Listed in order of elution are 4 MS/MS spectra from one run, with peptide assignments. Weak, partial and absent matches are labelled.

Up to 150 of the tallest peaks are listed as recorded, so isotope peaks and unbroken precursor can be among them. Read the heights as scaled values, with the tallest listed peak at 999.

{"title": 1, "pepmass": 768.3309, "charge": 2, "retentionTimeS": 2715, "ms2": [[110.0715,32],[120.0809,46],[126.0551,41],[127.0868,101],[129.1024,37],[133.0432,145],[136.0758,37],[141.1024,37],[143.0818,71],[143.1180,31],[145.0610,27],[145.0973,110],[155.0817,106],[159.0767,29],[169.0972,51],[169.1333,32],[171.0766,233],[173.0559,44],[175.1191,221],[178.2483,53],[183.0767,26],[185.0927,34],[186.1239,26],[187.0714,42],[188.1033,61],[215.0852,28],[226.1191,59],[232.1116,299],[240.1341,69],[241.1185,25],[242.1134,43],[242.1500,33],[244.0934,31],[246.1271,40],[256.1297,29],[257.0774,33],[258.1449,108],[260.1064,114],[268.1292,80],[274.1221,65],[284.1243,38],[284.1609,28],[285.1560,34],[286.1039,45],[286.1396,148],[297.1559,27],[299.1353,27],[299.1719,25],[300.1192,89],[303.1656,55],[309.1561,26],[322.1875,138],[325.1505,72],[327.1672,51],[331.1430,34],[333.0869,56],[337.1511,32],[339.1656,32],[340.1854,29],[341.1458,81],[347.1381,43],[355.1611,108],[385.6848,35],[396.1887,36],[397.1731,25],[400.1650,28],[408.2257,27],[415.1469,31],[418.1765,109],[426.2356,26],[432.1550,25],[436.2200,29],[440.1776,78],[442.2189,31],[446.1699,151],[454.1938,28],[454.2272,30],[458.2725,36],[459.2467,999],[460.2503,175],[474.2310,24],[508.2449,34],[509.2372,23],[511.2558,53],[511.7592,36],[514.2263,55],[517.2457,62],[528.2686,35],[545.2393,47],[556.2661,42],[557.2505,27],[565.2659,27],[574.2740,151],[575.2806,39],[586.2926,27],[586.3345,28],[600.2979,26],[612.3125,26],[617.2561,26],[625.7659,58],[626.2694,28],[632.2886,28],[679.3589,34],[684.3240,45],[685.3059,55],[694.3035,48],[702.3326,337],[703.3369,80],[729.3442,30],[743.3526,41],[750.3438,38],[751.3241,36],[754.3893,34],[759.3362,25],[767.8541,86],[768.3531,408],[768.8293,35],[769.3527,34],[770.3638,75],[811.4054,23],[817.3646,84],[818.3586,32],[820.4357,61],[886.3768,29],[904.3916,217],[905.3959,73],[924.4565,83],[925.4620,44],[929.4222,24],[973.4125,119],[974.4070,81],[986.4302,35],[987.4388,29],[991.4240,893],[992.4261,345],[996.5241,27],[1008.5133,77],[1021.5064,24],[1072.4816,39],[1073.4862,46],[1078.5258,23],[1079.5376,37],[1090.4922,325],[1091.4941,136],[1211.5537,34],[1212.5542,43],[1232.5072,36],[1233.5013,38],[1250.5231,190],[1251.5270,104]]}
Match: N[+0.9840]GIC[+57.0215]VSSDQN[+0.9840]HFR
How sure: 0.98
Monoisotopic mass: 1534.6471 Da | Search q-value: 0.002 | Protein's organism: Homo sapiens
Matched peaks:
110.07 imm(H)
120.08 imm(F)
133.04 imm(C(cam))
145.06 a2
173.06 b2
175.12 y1
232.11 internal C[+57.0215]V-CO
244.09 internal DQ
246.13 internal IC[+57.0215]-CO
258.14 a3
260.11 internal C[+57.0215]V
268.13 b3-H2O
274.12 internal IC[+57.0215]
286.14 b3
322.19 y2
331.14 internal GIC[+57.0215]
347.14 internal C[+57.0215]VS
400.17 internal N[+0.9840]HF
418.18 a4
442.22 y3-NH3
446.17 b4
459.25 y3
460.25 y3+i
517.25 a5
545.24 b5
556.27 y4-H2O
557.25 y4-NH3
574.27 y4
575.28 y4+i
617.26 y10-NH3²⁺
625.77 y10²⁺
626.27 y10²⁺+i
685.31 y5-NH3
702.33 y5
703.34 y5+i
817.36 y6
886.38 y7-H2O
904.39 y7
905.40 y7+i
973.41 y8-H2O
991.42 y8
992.43 y8+i
1072.48 y9-H2O
1073.49 y9-H2O+i
1090.49 y9
1091.49 y9+i
1232.51 y10-H2O
1233.50 y10-NH3
1250.52 y10
1251.53 y10+i

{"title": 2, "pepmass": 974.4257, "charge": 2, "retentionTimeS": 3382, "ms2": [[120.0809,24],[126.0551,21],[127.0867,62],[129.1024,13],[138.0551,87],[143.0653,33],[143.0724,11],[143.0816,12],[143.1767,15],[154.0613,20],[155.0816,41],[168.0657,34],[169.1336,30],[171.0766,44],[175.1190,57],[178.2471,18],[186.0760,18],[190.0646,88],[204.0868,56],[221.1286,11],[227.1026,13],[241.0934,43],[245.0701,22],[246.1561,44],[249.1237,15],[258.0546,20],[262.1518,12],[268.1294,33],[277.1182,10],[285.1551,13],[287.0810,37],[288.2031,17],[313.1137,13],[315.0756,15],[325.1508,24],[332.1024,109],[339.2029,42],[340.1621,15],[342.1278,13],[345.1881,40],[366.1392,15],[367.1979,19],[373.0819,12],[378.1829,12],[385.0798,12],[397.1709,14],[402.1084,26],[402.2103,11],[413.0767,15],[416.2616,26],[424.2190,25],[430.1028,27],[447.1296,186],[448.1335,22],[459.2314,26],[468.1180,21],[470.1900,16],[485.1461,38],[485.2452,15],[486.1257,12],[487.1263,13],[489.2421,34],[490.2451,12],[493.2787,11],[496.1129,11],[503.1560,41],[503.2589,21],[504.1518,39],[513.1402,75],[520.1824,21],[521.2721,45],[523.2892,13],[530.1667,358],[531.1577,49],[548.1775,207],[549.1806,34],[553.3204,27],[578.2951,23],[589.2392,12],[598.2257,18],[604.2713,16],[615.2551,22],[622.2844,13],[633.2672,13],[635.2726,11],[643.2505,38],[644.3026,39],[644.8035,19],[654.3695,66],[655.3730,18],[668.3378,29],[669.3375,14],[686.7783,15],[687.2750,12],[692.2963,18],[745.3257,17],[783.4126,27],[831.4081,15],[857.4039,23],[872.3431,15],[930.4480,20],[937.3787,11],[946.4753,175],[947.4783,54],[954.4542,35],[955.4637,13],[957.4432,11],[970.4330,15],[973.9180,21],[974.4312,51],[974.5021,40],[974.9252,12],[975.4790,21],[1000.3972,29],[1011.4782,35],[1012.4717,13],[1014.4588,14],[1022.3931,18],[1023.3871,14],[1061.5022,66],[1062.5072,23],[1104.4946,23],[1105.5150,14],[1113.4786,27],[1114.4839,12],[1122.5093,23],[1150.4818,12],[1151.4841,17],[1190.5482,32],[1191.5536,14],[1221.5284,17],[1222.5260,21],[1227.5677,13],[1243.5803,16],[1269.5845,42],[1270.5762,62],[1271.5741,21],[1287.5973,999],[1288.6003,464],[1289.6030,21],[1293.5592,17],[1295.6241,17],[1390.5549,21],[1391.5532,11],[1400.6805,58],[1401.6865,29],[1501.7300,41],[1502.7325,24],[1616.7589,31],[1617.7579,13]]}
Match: [+57.0215]-C[+57.0215]NDTIPEDYETHQLR
How sure: 0.75
Next best: another sequence or form [0.25]
Matched peaks:
175.12 y1
190.06 a1
227.10 internal PE
288.20 y2
315.08 b2-NH3
332.10 b2
342.13 internal PED
416.26 y3
430.10 b3-NH3
447.13 b3
448.13 b3+i
520.18 a4
530.17 b4-H2O
548.18 b4
549.18 b4+i
553.32 y4
643.25 b5-H2O
644.30 y10²⁺
644.80 y10²⁺+i
654.37 y5
655.37 y5+i
783.41 y6
946.48 y7
947.48 y7+i
974.43 parent²⁺
974.93 parent²⁺+i
1061.50 y8
1062.51 y8+i
1190.55 y9
1191.55 y9+i
1269.58 y10-H2O
1270.58 y10-NH3
1271.57 y10-NH3+i
1287.60 y10
1288.60 y10+i
1289.60 y10+2i
1400.68 y11
1401.69 y11+i
1501.73 y12
1502.73 y12+i
1616.76 y13
1617.76 y13+i

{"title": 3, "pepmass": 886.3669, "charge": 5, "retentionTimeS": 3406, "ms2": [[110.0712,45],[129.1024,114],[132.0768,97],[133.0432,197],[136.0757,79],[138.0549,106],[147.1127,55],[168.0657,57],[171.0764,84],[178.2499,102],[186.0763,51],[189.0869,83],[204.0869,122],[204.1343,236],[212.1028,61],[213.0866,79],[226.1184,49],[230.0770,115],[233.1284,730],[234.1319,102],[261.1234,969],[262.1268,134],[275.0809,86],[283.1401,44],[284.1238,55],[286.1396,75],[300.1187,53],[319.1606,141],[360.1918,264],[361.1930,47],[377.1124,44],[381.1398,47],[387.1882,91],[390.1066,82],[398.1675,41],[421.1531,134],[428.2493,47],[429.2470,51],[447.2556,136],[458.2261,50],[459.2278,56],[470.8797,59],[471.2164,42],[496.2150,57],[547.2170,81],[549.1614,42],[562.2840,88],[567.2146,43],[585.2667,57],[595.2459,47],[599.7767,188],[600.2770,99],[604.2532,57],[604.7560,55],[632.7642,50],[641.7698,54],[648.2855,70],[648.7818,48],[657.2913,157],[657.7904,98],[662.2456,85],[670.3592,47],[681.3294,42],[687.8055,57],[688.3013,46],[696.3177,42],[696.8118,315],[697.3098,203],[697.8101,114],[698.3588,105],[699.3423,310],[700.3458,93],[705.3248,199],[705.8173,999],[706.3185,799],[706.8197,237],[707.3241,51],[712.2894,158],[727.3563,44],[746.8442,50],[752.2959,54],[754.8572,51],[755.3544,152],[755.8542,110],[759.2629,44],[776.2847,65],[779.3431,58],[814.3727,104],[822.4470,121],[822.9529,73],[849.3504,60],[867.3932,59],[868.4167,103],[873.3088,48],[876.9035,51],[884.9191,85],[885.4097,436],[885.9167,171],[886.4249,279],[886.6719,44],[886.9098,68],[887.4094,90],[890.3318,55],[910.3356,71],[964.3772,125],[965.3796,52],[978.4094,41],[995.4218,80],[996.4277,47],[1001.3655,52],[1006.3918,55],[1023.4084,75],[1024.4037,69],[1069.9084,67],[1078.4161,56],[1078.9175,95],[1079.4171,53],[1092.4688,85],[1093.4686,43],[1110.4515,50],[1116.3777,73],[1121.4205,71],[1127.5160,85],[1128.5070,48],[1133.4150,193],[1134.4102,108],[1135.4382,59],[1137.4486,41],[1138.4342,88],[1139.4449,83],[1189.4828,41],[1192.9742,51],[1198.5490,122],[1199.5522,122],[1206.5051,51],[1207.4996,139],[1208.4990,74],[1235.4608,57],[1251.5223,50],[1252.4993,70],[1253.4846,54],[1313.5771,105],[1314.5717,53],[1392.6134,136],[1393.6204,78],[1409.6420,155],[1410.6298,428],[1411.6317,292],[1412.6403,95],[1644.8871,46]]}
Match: IGDTC[+57.0215]DNNQDIDEDGHQNNLDNC[+57.0215]PYVPN[+0.9840]ANQADHDKDGK isolated at M+1
How sure: 0.80
Next best: another sequence or form [0.20]
Matched peaks:
110.07 imm(H)
129.10 y1-H2O
133.04 imm(C(cam))
136.08 imm(Y)
147.11 y1
204.13 y2
213.09 internal PN[+0.9840]
230.08 internal DN
233.13 internal PY-CO
234.13 internal PY-CO+i
261.12 internal PY
262.13 internal PY+i
275.08 internal NC[+57.0215]
284.12 internal PN[+0.9840]A
286.14 b3
319.16 y3
360.19 internal PYV
361.19 internal PYV+i
377.11 internal DTC[+57.0215]
387.19 b4
390.11 internal C[+57.0215]DN
398.17 internal PN[+0.9840]AN
421.15 internal C[+57.0215]PY
429.25 y4-H2O
447.26 y4
470.88 y13³⁺
471.22 y13³⁺+i
496.22 internal DHDK
547.22 b5
562.28 y5
599.78 y11²⁺
600.28 y11²⁺+i
648.29 y12-H2O²⁺
648.78 y12-H2O²⁺+i
657.29 y12²⁺
657.79 y12²⁺+i
662.25 b6
681.33 y6-H2O
696.81 y13-H2O²⁺
697.31 y13-H2O²⁺+i
697.81 y13-H2O²⁺+2i
699.34 y6
700.35 y6+i
705.82 y13²⁺
706.32 y13²⁺+i
706.82 y13²⁺+2i
707.32 y13²⁺+3i
746.84 y14-NH3²⁺
755.35 y14²⁺
755.85 y14²⁺+i
759.26 b7-NH3
776.28 b7
814.37 y7
867.39 y8-H2O
873.31 b8-NH3
876.90 y16-NH3²⁺
890.33 b8
964.38 b17²⁺
1001.37 b9-NH3
1069.91 b19-NH3²⁺
1078.42 b19²⁺
1078.92 b19²⁺+i
1079.42 b19²⁺+2i
1127.52 y10
1133.42 b10
1134.41 b10+i
1198.55 y11
1199.55 y11+i
1313.58 y12
1314.57 y12+i
1392.61 y13-H2O
1393.62 y13-H2O+i
1410.63 y13
1411.63 y13+i
1412.64 y13+2i

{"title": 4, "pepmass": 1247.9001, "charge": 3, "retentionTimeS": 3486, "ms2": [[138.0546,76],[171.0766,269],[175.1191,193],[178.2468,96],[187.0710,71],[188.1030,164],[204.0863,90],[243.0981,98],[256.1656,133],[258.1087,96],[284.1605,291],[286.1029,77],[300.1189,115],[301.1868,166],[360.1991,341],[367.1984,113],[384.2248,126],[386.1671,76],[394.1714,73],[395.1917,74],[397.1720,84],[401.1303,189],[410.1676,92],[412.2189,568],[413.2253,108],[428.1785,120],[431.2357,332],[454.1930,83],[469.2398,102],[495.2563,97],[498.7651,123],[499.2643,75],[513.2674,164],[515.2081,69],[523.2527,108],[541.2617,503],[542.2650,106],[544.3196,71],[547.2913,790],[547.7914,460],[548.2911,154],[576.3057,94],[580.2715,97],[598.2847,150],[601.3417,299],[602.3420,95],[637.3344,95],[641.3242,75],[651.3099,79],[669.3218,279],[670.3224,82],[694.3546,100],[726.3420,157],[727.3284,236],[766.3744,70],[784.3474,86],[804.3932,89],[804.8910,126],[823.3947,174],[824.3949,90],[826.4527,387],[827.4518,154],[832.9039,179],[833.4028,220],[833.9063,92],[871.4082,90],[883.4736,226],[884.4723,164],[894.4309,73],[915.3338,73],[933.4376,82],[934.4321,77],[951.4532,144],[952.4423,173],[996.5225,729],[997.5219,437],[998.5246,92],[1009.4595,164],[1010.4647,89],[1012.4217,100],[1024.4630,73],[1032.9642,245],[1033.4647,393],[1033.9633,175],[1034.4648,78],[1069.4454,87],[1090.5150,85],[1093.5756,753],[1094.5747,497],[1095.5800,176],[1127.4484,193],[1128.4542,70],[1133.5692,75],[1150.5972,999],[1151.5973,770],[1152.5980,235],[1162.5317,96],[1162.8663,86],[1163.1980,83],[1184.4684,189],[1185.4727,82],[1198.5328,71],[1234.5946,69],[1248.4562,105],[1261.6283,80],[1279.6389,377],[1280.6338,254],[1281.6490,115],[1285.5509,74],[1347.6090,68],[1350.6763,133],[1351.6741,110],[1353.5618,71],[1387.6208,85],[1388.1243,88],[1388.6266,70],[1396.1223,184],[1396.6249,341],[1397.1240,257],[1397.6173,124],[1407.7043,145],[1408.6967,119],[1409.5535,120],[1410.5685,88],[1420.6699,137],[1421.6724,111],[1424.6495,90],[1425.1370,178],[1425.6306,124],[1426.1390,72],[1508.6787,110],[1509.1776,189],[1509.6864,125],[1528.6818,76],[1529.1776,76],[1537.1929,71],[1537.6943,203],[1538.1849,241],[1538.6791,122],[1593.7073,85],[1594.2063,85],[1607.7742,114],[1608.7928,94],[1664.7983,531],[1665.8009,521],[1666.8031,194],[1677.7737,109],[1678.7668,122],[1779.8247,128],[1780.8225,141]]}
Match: AGEP[+15.9949]GLQGPAGP[+15.9949]P[+15.9949]GEKGEP[+15.9949]GDDGP[+15.9949]SGAEGPP[+15.9949]GPQGLAGQR
How sure: 0.75
Next best: another sequence or form [0.25]
Matched peaks:
171.08 internal P[+15.9949]G
175.12 y1
187.07 internal GE
243.10 internal EP[+15.9949]
258.11 b3
284.16 internal P[+15.9949]GL
286.10 internal P[+15.9949]GD
300.12 internal GEP[+15.9949]
360.20 y3
397.17 internal EGPP[+15.9949]
401.13 internal P[+15.9949]GDD
410.17 b5-H2O
412.22 internal P[+15.9949]GLQ
413.23 y4-H2O
428.18 b5
431.24 y4
469.24 internal P[+15.9949]GLQG
498.77 y10²⁺
499.26 y10²⁺+i
513.27 a6
515.21 internal P[+15.9949]SGAEG
523.25 b6-H2O
541.26 b6
542.27 b6+i
544.32 y5
547.29 y11²⁺
547.79 y11²⁺+i
548.29 y11²⁺+2i
598.28 internal P[+15.9949]P[+15.9949]GEKG
601.34 y6
602.34 y6+i
641.32 a7
651.31 b7-H2O
669.32 b7
670.32 b7+i
726.34 b8
804.39 y17²⁺
804.89 y17²⁺+i
823.39 b9
824.39 b9+i
826.45 y8
827.45 y8+i
832.90 y18²⁺
833.40 y18²⁺+i
833.91 y18²⁺+2i
883.47 y9
884.47 y9+i
894.43 b10
933.44 b11-H2O
951.45 b11
996.52 y10
997.52 y10+i
998.52 y10+2i
1032.96 y22²⁺
1033.46 y22²⁺+i
1033.96 y22²⁺+2i
1034.46 y22²⁺+3i
1093.58 y11
1094.57 y11+i
1095.58 y11+2i
1133.57 y12-NH3
1150.60 y12
1151.60 y12+i
1152.60 y12+2i
1261.63 y13-H2O
1279.64 y13
1280.63 y13+i
1350.68 y14
1351.67 y14+i
1387.62 y29-NH3²⁺
1388.12 y29-NH3²⁺+i
1388.63 y29-NH3²⁺+2i
1396.12 y29²⁺
1396.62 y29²⁺+i
1397.12 y29²⁺+2i
1397.62 y29²⁺+3i
1407.70 y15
1408.70 y15+i
1508.68 y32²⁺
1509.18 y32²⁺+i
1509.69 y32²⁺+2i
1537.19 y33²⁺
1537.69 y33²⁺+i
1538.18 y33²⁺+2i
1538.68 y33²⁺+3i
1607.77 y17
1664.80 y18
1665.80 y18+i
1666.80 y18+2i
1677.77 b18
1678.77 b18+i
1779.82 y19
1780.82 y19+i

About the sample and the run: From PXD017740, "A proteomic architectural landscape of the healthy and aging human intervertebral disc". The sample was taken from Homo sapiens. Conditions of this sample: material: intervertebral disc; extract: 4M guanidine hydrochloride extract, tryptic peptides; fraction: high pH reversed-phase fraction 2. Enzyme used for proteolysis: trypsin. For these measurements the instrument was Orbitrap Fusion Lumos and fragmentation was done by HCD.